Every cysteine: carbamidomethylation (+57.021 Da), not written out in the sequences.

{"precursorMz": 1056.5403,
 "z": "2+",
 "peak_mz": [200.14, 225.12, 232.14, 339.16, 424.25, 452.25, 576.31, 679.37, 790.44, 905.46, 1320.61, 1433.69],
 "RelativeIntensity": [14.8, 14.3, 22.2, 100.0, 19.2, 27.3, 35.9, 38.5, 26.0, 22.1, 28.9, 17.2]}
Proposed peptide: [Gln->pyro-Glu]-QLNLNLLDNWDTLGSTVGR (very strong, 99%)
Error: +0.6 ppm
Protein: Apolipoprotein A-I (Apoa1, P04639)
Organism: Rattus norvegicus
Observed mass: 2111.066 Da
Order not shown by the fragments: Q1-L2, N5-L6, D8-W10, T12-L13, G14-V17, G18-R19
Identified fragments:
232.14 → y2
576.31 → y6
790.44 → y8
905.46 → y9
1320.61 → y12
1433.69 → y13
225.12 → b2
339.16 → b3
452.25 → b4
679.37 → b6
424.25 → a4

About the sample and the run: Origin (species): Rattus norvegicus. Sample conditions: method: nanoLC-MS/MS, data-dependent acquisition, label-free. The proteins were cleaved with trypsin.